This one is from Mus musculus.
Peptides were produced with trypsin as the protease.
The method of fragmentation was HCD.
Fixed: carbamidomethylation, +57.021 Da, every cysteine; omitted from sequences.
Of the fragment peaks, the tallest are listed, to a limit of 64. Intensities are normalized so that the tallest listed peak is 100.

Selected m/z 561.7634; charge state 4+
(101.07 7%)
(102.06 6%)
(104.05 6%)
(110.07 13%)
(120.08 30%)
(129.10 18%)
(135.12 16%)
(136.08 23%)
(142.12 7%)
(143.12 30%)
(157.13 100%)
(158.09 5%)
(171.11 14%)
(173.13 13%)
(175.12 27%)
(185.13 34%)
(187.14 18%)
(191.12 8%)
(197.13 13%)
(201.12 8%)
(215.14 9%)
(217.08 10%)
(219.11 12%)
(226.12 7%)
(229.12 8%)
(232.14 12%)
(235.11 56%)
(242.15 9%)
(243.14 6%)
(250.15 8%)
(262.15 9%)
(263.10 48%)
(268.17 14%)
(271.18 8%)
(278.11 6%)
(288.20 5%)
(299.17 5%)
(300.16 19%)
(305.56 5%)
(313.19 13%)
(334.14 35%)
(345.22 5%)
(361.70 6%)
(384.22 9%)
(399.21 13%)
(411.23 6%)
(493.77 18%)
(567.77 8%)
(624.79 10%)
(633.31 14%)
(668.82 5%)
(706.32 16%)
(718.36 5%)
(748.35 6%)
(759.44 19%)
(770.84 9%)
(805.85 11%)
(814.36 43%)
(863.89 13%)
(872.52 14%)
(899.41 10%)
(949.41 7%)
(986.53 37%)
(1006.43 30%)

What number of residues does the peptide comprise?
20 amino acid residues.

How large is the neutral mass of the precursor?
Neutral mass: 2243.024 Da; formula: (m/z − 1.00728) × 4.

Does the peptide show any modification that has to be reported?
No reportable modification.

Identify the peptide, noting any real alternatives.
1) ALDFAVSEYNKGSNDAYHSR [confident]

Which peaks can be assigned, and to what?
y1 175.12 | y2 262.15 | y3 399.21 | y5 633.31 | y8 949.41 | y9 1006.43 | y10++ 567.77 | y11++ 624.79 | y12++ 706.32 | y13++ 770.84 | y14++ 814.36 | y15++ 863.89 | y16++ 899.41 | b2 185.13 | b3 300.16 | y1-NH3 158.09 | y14-NH3++ 805.85 | a2 157.13 | AV-CO internal 143.12 | AV internal 171.11 | FA-CO internal 191.12 | LD-CO internal 201.12 | SE internal 217.08 | FA internal 219.11 | LD internal 229.12 | AY internal 235.11 | NK internal 243.14 | DF internal 263.10 | YN internal 278.11 | DFA internal 334.14 | imm. E 102.06 | imm. H 110.07 | imm. F 120.08 | imm. Y 136.08

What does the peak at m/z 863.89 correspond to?
That peak, m/z 863.89, is y15++: the last 15 residues (VSEYNKGSNDAYHSR), charge 2+.

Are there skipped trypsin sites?
Total missed: 1 (after K11).

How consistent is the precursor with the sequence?
Error in ppm: +0.1 (calculated m/z 561.7634).

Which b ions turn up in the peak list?
b2 and b3.